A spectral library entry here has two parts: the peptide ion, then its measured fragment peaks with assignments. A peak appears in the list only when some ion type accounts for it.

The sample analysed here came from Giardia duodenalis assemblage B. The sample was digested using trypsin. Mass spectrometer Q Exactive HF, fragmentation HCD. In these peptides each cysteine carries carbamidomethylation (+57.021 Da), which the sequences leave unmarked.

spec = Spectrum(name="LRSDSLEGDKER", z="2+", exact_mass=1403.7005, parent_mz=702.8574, data=[(102.055,5,"immonium E"),(112.087,8,"immonium R-NH3"),(157.109,7,"y1-H2O"),(173.128,41,"int. SL-CO"),(175.119,98,"y1"),(201.122,18,"int. SL"),(253.165,24,"b2-NH3"),(270.193,12,"b2"),(304.161,6,"y2"),(432.257,100,"y3"),(455.228,6,"b4-NH3"),(458.226,7,"y8-H2O++"),(472.250,52,"b4"),(604.302,20,"y5"),(693.846,32,"precursor-H2O++"),(694.348,58,"precursor-NH3++"),(773.413,5,"a7"),(801.414,16,"b7"),(846.430,5,"y7"),(933.465,42,"y8"),(973.457,71,"b9"),(1135.510,17,"y10"),(1230.593,16,"b11")])
Probability correct: 0.99

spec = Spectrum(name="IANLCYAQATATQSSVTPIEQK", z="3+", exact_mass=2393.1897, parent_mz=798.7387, data=[(173.092,10,"int. AT"),(183.148,7,"int. PI-CO"),(185.128,21,"b2"),(186.087,7,"int. AN"),(200.103,8,"int. AQ"),(200.139,10,"int. NL-CO"),(211.144,8,"int. PI"),(212.102,7,"int. TQ-H2O"),(228.133,7,"int. NL"),(230.114,22,"int. TQ"),(257.160,9,"y2-H2O"),(258.144,13,"y2-NH3"),(275.172,17,"y2"),(283.140,10,"int. QAT-H2O"),(299.171,46,"b3"),(301.149,6,"int. QAT"),(340.187,11,"int. PIE"),(384.261,12,"a4"),(386.205,19,"y3-H2O"),(395.137,6,"int. CYA"),(404.215,16,"y3"),(412.255,12,"b4"),(468.246,11,"int. PIEQ"),(572.288,12,"b5"),(614.351,100,"y5"),(715.398,69,"y6"),(718.318,7,"b6-NH3"),(735.349,12,"b6"),(789.366,15,"b7-NH3"),(806.386,11,"b7"),(814.469,25,"y7"),(901.501,43,"y8"),(934.443,14,"b8"),(988.531,67,"y9"),(1005.485,13,"b9"),(1088.511,11,"b10-H2O"),(1089.501,6,"b10-NH3"),(1099.566,12,"y10-NH3"),(1116.592,12,"y10"),(1217.634,16,"y11")])
Probability correct: 0.99